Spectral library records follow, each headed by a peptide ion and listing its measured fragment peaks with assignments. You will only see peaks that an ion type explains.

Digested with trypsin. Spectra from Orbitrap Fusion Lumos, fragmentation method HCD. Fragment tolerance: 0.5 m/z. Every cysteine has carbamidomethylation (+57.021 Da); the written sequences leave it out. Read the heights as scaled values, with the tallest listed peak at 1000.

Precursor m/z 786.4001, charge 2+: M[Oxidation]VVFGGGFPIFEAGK
1326.71|270 [y13 M+1]
1325.68|288 [y13]
1227.68|579 [y12 M+1]
1226.71|647 [y12]
1080.61|374 [y11 M+1]
1079.63|646 [y11]
1023.55|145 [y10 M+1]
1022.57|184 [y10]
908.54|102 [y8]
762.41|343 [y7 M+1]
761.45|730 [y7]
551.32|310 [y5]
404.27|143 [y4]
346.24|1000 [b3]
328.19|106 [b3-H2O]
275.13|168 [y3]
247.14|700 [b2]
219.14|909 [a2]
P(correct): 99%

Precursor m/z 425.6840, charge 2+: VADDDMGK
752.31|409 [y7 M+1]
751.34|1000 [y7]
733.39|45 [y7-H2O]
681.27|262 [y6 M+1]
680.33|629 [y6]
663.28|58 [y6-NH3]
565.33|224 [y5]
451.28|46 [y4 M+1]
450.18|140 [y4]
335.24|272 [y3]
204.12|233 [y2]
187.09|53 [y2-NH3]
171.09|171 [b2]
P(correct): 99%